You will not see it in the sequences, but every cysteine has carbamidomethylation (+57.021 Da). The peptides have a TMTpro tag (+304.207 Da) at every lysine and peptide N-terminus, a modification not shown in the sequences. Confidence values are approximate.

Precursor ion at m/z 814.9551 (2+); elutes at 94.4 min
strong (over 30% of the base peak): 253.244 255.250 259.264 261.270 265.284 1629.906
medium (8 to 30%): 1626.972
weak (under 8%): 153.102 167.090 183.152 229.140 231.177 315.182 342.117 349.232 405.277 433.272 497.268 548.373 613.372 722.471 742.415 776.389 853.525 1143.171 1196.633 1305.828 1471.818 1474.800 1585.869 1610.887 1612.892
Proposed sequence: QPMDMGTIK, 90%
Calculated mass: 1627.8923 Da
Share of listed intensity explained: 3%
Cleavages seen: 3 of 8
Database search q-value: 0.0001
Order not shown by the fragments: P2-D4, G6-K9
Explained peaks:
433.272 b1
722.471 y4
776.389 b4
1196.633 y8
405.277 a1

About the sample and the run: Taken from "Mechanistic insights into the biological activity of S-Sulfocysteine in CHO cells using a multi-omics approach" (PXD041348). Sample organism: Cricetulus griseus. Sample details: run type: fraction series; strain: CHO-K1 GS; material: cells; extract: tryptic peptides, high pH reversed-phase fraction; fraction: fraction 3. Digestion enzyme: trypsin. Measured on timsTOF Pro.